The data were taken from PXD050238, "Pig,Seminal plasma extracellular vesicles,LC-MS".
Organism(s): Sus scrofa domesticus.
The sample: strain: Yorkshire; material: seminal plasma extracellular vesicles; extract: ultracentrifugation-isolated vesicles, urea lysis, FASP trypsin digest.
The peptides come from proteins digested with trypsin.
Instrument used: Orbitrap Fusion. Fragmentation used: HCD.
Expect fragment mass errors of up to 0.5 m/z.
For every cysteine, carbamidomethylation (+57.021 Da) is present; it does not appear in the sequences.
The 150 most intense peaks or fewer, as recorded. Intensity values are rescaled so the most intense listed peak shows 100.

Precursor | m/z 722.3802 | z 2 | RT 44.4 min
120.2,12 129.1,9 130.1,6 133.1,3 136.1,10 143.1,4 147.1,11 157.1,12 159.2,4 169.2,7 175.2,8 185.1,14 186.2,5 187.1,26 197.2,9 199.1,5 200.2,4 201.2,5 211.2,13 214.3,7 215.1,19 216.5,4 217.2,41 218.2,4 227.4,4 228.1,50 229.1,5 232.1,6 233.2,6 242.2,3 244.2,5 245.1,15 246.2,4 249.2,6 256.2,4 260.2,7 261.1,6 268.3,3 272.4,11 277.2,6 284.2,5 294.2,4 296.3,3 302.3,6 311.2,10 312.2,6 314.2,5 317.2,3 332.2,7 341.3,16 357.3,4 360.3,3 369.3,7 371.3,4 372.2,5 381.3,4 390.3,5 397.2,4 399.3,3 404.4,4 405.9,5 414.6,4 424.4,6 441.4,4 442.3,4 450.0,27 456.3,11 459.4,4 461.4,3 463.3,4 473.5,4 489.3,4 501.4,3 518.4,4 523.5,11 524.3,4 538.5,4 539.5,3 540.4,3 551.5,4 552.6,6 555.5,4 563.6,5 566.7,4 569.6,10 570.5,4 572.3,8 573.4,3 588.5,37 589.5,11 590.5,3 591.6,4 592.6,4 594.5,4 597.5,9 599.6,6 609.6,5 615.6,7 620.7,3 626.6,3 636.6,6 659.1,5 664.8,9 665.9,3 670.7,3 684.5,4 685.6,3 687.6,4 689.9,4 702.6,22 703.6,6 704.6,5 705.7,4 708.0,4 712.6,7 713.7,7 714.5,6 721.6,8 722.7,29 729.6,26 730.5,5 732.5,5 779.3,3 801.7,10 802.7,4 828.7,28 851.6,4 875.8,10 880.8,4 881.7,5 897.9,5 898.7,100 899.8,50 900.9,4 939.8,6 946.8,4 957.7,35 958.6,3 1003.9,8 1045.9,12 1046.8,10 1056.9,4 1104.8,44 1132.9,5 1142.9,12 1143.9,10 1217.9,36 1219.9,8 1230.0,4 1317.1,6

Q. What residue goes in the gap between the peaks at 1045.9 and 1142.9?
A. The peaks are 97.0 apart, matching proline (P) with residue mass 97.1.

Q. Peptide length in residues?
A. The peptide is 14 residues long.

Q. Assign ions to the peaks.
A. 147.1 = y1, 588.5 = y6, 702.6 = y7, 801.7 = y8, 898.7 = y9, 450.0 = y9²⁺, 1045.9 = y10, 523.5 = y10²⁺, 1142.9 = y11, 215.1 = b2, 302.3 = b3, 399.3 = b4, 197.2 = b2-H2O, 381.3 = b4-H2O, 187.1 = a2, 518.4 = a5, 828.7 = a8, 120.2 = Imm-F, 589.5 = y6 M+1, 703.6 = y7 M+1, 802.7 = y8 M+1, 899.8 = y9 M+1, 1143.9 = y11 M+1

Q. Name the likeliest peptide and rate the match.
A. DVSPFPVNPGSTVK, probability 99%

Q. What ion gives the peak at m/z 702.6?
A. m/z 702.6 is due to y7, that is, the last 7 residues (NPGSTVK), charge 1+.

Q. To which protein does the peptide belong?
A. Dedicator of cytokinesis 9 (DOCK9, A0A4X1UUE9), residues 1392 to 1405 (shared; other genes: 13).